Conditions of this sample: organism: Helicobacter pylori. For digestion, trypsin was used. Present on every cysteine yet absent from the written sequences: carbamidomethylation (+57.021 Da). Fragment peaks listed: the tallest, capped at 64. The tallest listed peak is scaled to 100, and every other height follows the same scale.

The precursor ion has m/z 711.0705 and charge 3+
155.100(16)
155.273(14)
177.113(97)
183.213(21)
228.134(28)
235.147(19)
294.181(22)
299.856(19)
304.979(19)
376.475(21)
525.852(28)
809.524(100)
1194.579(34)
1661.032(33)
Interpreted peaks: 294.181 [y2+]; 1194.579 [y9+]; 809.524 [b7+]; 525.852 [b9++]
Potential peptides:
  RALLEILKLFYENFSFK [90%]
Chemical formula: C104H159N23O25 | Monoisotopic mass: 2130.1877 Da | Intensity explained: 39% | Backbone bonds with an ion: 4 of 16 | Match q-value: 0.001 | Protein match: Beta sliding clamp (dnaN, O25242)